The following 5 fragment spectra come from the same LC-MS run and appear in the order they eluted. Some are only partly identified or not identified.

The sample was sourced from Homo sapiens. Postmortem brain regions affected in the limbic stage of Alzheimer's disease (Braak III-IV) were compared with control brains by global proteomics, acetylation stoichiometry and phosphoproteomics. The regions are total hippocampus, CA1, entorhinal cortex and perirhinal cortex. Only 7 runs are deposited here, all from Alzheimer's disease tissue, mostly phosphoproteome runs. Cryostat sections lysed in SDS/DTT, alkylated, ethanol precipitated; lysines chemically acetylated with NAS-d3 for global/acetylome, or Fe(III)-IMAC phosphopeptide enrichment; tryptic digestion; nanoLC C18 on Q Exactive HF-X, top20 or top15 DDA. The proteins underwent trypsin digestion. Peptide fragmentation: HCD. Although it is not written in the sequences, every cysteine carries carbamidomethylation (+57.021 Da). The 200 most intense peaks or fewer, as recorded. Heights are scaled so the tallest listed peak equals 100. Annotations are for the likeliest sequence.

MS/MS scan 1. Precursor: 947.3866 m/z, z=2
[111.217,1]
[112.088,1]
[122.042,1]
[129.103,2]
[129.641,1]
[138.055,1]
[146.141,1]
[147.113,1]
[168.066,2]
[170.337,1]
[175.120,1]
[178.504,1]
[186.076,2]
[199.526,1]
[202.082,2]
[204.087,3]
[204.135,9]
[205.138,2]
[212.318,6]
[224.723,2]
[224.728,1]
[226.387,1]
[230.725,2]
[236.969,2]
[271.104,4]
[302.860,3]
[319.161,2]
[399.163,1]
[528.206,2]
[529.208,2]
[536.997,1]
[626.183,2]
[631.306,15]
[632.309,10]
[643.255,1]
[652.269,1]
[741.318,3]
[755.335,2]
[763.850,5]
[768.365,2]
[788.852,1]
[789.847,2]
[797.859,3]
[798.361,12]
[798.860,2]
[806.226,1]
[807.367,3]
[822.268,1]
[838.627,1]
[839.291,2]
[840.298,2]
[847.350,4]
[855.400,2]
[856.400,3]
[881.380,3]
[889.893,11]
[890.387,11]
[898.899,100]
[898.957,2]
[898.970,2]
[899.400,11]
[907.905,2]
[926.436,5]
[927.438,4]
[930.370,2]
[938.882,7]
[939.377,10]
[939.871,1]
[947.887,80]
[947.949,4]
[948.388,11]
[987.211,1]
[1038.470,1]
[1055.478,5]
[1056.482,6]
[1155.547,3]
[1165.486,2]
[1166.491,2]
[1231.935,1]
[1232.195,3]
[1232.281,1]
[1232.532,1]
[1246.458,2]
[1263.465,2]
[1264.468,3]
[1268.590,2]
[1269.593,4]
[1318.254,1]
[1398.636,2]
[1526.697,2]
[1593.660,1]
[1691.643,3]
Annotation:
* 129.103 = y1-H2O
* 147.113 = y1
* 202.082 = b2
* 204.135 = y2
* 205.138 = y2 M+1
* 271.104 = b3-H3PO4
* 319.161 = y3
* 399.163 = b4-H3PO4
* 528.206 = b5-H3PO4
* 626.183 = b5
* 631.306 = y6
* 632.309 = y6 M+1
* 741.318 = b7-H3PO4
* 768.365 = y7
* 797.859 = y15-H3PO4++
* 822.268 = b7-NH3
* 839.291 = b7
* 840.298 = b7 M+1
* 855.400 = y8
* 926.436 = y9
* 927.438 = y9 M+1
* 1055.478 = y10
* 1056.482 = y10 M+1
* 1165.486 = b11-H3PO4
* 1166.491 = b11-H3PO4 M+1
* 1263.465 = b11
* 1268.590 = y12
First choice: SNS(ph)QENVEASHPSQDGK
P(correct): 0.98

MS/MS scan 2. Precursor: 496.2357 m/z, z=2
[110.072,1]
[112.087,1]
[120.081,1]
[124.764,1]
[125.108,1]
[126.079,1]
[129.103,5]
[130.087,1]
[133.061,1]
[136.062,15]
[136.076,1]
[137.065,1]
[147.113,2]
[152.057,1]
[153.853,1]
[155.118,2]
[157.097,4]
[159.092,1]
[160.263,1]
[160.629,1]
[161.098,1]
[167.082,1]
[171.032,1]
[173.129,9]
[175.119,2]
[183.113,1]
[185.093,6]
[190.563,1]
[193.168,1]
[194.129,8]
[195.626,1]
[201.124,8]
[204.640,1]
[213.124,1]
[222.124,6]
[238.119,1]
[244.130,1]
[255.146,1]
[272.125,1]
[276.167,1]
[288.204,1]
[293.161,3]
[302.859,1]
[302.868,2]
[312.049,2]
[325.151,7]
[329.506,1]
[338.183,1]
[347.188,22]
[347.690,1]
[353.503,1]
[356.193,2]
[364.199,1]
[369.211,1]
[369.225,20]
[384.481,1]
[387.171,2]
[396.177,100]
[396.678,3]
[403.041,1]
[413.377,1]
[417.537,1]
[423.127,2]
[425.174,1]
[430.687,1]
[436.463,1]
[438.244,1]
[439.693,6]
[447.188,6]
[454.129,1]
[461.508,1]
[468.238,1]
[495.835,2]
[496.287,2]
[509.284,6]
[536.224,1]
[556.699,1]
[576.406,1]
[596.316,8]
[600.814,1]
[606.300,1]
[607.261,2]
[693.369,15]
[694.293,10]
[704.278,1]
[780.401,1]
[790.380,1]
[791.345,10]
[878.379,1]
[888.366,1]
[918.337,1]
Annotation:
* 112.087 = imm(R-NH3)
* 157.097 = int. SP-CO
* 167.082 = int. SP-H2O
* 173.129 = a2
* 175.119 = y1
* 183.113 = b2-H2O
* 185.093 = int. SP
* 201.124 = b2
* 255.146 = y2-NH3
* 272.125 = int. SPS
* 347.188 = y7-H3PO4++
* 347.690 = y7-H3PO4++ M+1
* 369.225 = y3
* 387.171 = y7-H2O++
* 396.177 = y7++
* 396.678 = y7++ M+1
* 423.127 = int. PSAS(ph)
* 430.687 = y8-H2O++
* 438.244 = y4-H3PO4
* 439.693 = y8++
* 509.284 = y5-H3PO4
* 536.224 = y4
* 596.316 = y6-H3PO4
* 607.261 = y5
* 693.369 = y7-H3PO4
* 694.293 = y6
* 780.401 = y8-H3PO4
* 791.345 = y7
* 878.379 = y8
First choice: LSPSAS(ph)PPR
P(correct): 0.99

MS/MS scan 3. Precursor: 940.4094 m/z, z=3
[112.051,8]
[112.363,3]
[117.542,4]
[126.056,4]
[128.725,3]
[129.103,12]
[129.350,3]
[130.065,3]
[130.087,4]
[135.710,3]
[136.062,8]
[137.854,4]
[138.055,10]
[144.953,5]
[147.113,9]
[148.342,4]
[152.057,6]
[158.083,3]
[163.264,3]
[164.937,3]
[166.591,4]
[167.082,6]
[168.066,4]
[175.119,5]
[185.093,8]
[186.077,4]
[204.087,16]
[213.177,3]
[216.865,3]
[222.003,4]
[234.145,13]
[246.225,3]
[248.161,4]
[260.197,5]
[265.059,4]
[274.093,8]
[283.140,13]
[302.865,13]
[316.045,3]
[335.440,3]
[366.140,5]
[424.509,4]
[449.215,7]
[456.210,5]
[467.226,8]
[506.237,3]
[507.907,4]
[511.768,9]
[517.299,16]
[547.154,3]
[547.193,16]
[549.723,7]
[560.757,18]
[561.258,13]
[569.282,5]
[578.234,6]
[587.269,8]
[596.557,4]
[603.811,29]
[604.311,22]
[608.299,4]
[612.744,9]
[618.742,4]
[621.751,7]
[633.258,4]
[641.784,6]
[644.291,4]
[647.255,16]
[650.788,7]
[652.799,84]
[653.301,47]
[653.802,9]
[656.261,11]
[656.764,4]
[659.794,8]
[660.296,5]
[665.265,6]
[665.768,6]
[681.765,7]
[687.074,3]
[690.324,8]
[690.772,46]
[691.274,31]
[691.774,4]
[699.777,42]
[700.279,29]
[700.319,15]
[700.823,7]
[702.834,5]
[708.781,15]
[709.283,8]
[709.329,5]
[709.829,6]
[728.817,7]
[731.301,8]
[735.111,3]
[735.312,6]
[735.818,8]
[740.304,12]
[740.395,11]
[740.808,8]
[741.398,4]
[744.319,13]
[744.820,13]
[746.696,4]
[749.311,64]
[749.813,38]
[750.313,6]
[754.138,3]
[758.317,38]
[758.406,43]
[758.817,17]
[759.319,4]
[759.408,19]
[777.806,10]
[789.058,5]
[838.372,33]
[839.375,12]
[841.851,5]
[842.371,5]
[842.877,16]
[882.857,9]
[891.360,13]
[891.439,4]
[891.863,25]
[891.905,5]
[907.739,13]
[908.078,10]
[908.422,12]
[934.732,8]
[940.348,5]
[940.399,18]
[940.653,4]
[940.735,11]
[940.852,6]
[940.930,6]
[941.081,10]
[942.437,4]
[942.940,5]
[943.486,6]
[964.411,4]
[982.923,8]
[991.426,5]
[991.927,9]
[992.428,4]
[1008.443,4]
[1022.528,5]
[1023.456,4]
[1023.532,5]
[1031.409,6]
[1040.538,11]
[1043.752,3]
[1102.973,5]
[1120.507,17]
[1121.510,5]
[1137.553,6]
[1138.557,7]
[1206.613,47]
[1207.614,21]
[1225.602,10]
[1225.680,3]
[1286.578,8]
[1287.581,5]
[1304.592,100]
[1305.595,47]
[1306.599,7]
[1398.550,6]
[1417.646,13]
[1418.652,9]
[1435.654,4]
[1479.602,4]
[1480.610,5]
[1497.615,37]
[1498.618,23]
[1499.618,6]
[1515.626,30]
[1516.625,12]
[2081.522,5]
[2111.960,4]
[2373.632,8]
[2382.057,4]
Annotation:
* 129.103 = y1-H2O
* 130.087 = y1-NH3
* 147.113 = y1
* 167.082 = int. PS-H2O
* 185.093 = int. PS
* 234.145 = y2
* 265.059 = int. S(ph)P
* 283.140 = int. PGQ
* 467.226 = int. PSPGQ
* 511.768 = y11-H3PO4++
* 517.299 = y5
* 549.723 = b11++
* 560.757 = y11++
* 561.258 = y11++ M+1
* 578.234 = b12++
* 587.269 = b6-H3PO4
* 603.811 = y13-H3PO4++
* 604.311 = y13-H3PO4++ M+1
* 612.744 = b13-H2O++
* 621.751 = b13++
* 644.291 = b7-H3PO4
* 652.799 = y13++
* 653.301 = y13++ M+1
* 653.802 = y13++ M+2
* 656.261 = b14-H2O++
* 656.764 = b14-H2O++ M+1
* 659.794 = b15-H3PO4++
* 660.296 = b15-H3PO4++ M+1
* 665.265 = b14++
* 665.768 = b14++ M+1
* 699.777 = b15-H2O++
* 700.279 = b15-H2O++ M+1
* 708.781 = b15++
* 709.283 = b15++ M+1
* 709.329 = b16-H3PO4++
* 709.829 = b16-H3PO4++ M+1
* 740.395 = y8-H3PO4
* 741.398 = y8-H3PO4 M+1
* 749.311 = b16-H2O++
* 749.813 = b16-H2O++ M+1
* 750.313 = b16-H2O++ M+2
* 758.317 = b16++
* 758.817 = b16++ M+1
* 759.319 = b16++ M+2
* 838.372 = y8
* 839.375 = y8 M+1
* 891.439 = y20-H3PO4++
* 934.732 = prec-NH3+++
* 942.437 = b21-H3PO4++
* 942.940 = b21-H3PO4++ M+1
* 991.426 = b21++
* 991.927 = b21++ M+1
* 992.428 = b21++ M+2
* 1022.528 = y11-H3PO4
* 1023.456 = y10
* 1023.532 = y11-H3PO4 M+1
* 1102.973 = b24-H3PO4++
* 1120.507 = y11
* 1121.510 = y11 M+1
* 1206.613 = y13-H3PO4
* 1207.614 = y13-H3PO4 M+1
* 1286.578 = y13-H2O
* 1287.581 = y13-H2O M+1
* 1304.592 = y13
* 1305.595 = y13 M+1
* 1306.599 = y13 M+2
* 1398.550 = b15-H2O
* 1417.646 = b16-H3PO4
* 1418.652 = b16-H3PO4 M+1
* 1497.615 = b16-H2O
* 1498.618 = b16-H2O M+1
* 1499.618 = b16-H2O M+2
* 1515.626 = b16
* 1516.625 = b16 M+1
First choice: GSHVHS(ph)GPTSAGSSSVPSPGQPGS(ph)PSVSK
P(correct): 0.20
Competing matches: GS(ph)HVHSGPTSAGSSSVPSPGQPGS(ph)PSVSK (prob. 0.15); GSHVHS(ph)GPTSAGSSSVPS(ph)PGQPGSPSVSK (prob. 0.15); GS(ph)HVHSGPTSAGSSSVPS(ph)PGQPGSPSVSK (prob. 0.10)
These differ only in where the modification sits.

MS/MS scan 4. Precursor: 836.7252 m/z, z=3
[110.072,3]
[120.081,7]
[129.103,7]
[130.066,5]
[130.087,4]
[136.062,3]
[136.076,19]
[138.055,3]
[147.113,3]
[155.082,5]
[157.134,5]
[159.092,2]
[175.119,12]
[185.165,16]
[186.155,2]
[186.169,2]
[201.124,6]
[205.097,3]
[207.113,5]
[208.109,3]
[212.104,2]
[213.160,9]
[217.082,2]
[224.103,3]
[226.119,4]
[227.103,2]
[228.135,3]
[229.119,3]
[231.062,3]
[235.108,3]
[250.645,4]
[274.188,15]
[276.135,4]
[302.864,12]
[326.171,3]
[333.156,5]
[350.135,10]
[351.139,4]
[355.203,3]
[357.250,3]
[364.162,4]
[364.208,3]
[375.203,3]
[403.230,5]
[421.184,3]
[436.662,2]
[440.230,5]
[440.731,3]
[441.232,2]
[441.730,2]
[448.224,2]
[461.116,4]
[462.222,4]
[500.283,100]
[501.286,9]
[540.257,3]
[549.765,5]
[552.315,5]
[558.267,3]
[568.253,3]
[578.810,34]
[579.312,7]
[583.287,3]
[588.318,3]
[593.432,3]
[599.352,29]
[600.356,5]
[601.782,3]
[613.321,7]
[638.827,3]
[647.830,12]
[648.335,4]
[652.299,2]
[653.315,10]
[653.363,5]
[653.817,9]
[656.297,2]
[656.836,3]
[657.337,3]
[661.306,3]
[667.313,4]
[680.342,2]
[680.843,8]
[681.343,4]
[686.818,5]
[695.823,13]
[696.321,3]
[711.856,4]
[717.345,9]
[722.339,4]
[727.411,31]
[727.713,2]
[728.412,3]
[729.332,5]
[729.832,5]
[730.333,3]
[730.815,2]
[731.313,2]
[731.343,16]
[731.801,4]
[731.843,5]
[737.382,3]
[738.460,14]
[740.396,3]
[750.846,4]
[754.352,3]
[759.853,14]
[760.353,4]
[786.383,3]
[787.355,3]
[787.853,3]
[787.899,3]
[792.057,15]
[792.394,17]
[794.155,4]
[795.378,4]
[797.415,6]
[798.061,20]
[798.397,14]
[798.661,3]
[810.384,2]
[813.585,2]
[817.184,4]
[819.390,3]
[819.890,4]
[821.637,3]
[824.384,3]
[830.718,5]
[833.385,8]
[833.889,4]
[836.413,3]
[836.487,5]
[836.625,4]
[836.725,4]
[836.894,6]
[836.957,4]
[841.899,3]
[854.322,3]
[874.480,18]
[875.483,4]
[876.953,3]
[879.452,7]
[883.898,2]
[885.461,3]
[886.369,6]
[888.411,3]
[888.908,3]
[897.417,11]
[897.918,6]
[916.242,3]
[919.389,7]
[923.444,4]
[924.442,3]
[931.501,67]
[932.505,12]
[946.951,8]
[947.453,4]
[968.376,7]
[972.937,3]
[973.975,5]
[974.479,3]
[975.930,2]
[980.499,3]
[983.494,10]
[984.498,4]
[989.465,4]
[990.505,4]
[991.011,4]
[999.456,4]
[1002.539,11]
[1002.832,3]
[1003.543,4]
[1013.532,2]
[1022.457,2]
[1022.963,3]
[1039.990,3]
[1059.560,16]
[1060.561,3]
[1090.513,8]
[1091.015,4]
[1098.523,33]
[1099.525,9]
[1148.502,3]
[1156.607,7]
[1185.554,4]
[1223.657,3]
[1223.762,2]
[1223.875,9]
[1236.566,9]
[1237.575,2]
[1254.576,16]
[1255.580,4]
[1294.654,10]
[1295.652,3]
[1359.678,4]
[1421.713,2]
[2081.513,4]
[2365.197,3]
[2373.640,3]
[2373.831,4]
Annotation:
* 110.072 = imm(H)
* 120.081 = imm(F)
* 155.082 = int. PG
* 159.092 = imm(W)
* 175.119 = y1
* 185.165 = a2
* 186.169 = a2 M+1
* 201.124 = int. EV-CO
* 205.097 = int. GF
* 213.160 = b2
* 226.119 = int. PGA
* 227.103 = int. PE
* 228.135 = int. QV
* 229.119 = int. EV
* 250.645 = y4++
* 274.188 = y2
* 276.135 = int. FQ
* 326.171 = int. VPE
* 333.156 = int. GFQ
* 355.203 = y6-H2O++
* 364.208 = y6++
* 375.203 = int. FQV
* 403.230 = y3
* 500.283 = y4
* 501.286 = y4 M+1
* 549.765 = b10++
* 552.315 = b5
* 558.267 = int. PGAGFQ
* 578.810 = y11++
* 579.312 = y11++ M+1
* 599.352 = y5
* 600.356 = y5 M+1
* 613.321 = y12-H3PO4++
* 653.363 = b6
* 656.836 = y13-H3PO4++
* 657.337 = y13-H3PO4++ M+1
* 727.411 = y6
* 728.412 = y6 M+1
* 740.396 = b7
* 797.415 = b8
* 830.718 = prec-H2O+++
* 836.725 = prec+++
* 874.480 = y7
* 875.483 = y7 M+1
* 931.501 = y8
* 932.505 = y8 M+1
* 983.494 = b9
* 984.498 = b9 M+1
* 1002.539 = y9
* 1003.543 = y9 M+1
* 1059.560 = y10
* 1060.561 = y10 M+1
* 1098.523 = b10
* 1099.525 = b10 M+1
* 1148.502 = y21++
* 1156.607 = y11
* 1185.554 = b11
* 1254.576 = b12-H3PO4
* 1255.580 = b12-H3PO4 M+1
First choice: VITTHTSGWDSS(ph)PGAGFQVPEVR
P(correct): 0.98

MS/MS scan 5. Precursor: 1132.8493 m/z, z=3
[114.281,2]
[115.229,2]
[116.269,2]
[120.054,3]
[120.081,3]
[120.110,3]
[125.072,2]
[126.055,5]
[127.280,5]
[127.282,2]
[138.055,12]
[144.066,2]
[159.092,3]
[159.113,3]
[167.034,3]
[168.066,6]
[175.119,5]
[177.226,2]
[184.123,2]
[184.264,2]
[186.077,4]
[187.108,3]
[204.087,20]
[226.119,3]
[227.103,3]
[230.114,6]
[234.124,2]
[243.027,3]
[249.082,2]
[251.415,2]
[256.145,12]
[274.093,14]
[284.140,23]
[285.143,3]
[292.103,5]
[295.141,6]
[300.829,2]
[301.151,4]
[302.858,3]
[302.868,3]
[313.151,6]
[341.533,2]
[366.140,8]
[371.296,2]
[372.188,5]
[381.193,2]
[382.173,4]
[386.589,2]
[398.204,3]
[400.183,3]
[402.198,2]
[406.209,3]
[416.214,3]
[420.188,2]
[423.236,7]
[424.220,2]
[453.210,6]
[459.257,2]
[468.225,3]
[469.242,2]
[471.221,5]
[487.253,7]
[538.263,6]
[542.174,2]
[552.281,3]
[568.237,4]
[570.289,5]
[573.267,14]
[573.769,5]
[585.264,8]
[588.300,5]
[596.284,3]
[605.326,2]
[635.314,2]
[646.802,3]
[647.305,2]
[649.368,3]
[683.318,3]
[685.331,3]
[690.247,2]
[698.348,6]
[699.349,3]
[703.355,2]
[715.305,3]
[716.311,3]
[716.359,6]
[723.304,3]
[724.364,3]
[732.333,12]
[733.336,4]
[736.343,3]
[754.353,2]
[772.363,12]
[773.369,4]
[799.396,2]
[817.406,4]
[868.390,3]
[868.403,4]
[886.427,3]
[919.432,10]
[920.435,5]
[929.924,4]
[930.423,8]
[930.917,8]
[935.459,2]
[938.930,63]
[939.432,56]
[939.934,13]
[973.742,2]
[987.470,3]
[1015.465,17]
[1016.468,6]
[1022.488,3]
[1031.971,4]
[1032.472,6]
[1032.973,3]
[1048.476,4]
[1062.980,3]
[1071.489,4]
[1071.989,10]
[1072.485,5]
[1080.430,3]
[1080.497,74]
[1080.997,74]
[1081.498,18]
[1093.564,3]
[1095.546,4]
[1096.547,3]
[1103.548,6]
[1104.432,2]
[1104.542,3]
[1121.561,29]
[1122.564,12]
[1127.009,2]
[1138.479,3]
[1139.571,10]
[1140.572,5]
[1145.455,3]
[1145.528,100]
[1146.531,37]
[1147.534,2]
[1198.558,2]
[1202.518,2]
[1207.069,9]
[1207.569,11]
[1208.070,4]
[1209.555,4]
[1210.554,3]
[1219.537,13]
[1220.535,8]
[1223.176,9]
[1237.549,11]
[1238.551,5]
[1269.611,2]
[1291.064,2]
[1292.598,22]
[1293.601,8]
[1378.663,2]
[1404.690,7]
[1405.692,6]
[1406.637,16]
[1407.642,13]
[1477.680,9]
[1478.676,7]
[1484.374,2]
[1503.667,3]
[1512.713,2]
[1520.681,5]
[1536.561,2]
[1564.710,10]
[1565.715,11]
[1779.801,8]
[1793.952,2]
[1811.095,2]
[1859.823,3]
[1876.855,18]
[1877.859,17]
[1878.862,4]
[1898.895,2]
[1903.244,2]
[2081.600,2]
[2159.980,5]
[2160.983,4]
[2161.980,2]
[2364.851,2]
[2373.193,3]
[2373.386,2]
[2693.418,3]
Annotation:
* 120.081 = imm(F)
* 159.092 = imm(W)
* 159.113 = a2
* 175.119 = y1
* 187.108 = b2
* 227.103 = int. PE
* 230.114 = int. TQ
* 256.145 = int. PW-CO
* 284.140 = int. PW
* 285.143 = int. PW M+1
* 295.141 = int. PSQ-H2O
* 301.151 = int. TQA
* 313.151 = int. PSQ
* 381.193 = int. PWP
* 398.204 = b4-H2O
* 400.183 = int. PSQS
* 402.198 = int. TQAT
* 406.209 = y3-NH3
* 416.214 = b4
* 420.188 = int. SANF
* 423.236 = y3
* 459.257 = a5
* 468.225 = int. PWPS
* 469.242 = b5-H2O
* 471.221 = int. PSQSA
* 487.253 = b5
* 538.263 = y4
* 570.289 = b6-H2O
* 573.267 = y9++
* 573.769 = y9++ M+1
* 585.264 = int. PSQSAN
* 588.300 = b6
* 596.284 = int. PWPSQ
* 646.802 = y10++
* 647.305 = y10++ M+1
* 683.318 = int. PWPSQS
* 685.331 = y5
* 698.348 = b7-H2O
* 699.349 = b7-H2O M+1
* 716.359 = b7
* 723.304 = int. PEFSFD
* 754.353 = y6-H2O
* 772.363 = y6
* 773.369 = y6 M+1
* 799.396 = b8-H2O
* 817.406 = b8
* 886.427 = b9-H3PO4
* 919.432 = y7
* 920.435 = y7 M+1
* 929.924 = y16-H2O++
* 930.423 = y16-NH3++
* 930.917 = y16-NH3++ M+1
* 938.930 = y16++
* 939.432 = y16++ M+1
* 939.934 = y16++ M+2
* 1031.971 = y17++
* 1032.472 = y17++ M+1
* 1032.973 = y17++ M+2
* 1048.476 = y8
* 1071.489 = y18-H2O++
* 1071.989 = y18-NH3++
* 1072.485 = y18-NH3++ M+1
* 1080.497 = y18++
* 1080.997 = y18++ M+1
* 1081.498 = y18++ M+2
* 1138.479 = b11
* 1139.571 = b12-H3PO4
* 1140.572 = b12-H3PO4 M+1
* 1145.528 = y9
* 1146.531 = y9 M+1
* 1147.534 = y9 M+2
* 1198.558 = y21-NH3++
* 1207.069 = y21++
* 1207.569 = y21++ M+1
* 1208.070 = y21++ M+2
* 1209.555 = a12
* 1210.554 = a12 M+1
* 1219.537 = b12-H2O
* 1220.535 = b12-H2O M+1
* 1237.549 = b12
* 1238.551 = b12 M+1
* 1292.598 = y10
* 1293.601 = y10 M+1
* 1406.637 = y11
* 1407.642 = y11 M+1
* 1477.680 = y12
* 1478.676 = y12 M+1
* 1503.667 = b14-NH3
* 1520.681 = b14
* 1564.710 = y13
* 1565.715 = y13 M+1
* 1779.801 = y15
* 1859.823 = y16-NH3
* 1876.855 = y16
* 1877.859 = y16 M+1
* 1878.862 = y16 M+2
* 2159.980 = y18
* 2160.983 = y18 M+1
* 2161.980 = y18 M+2
First choice: SVTQATQTS(ph)PGVPWPSQSANFPEFSFDFTR
P(correct): 0.98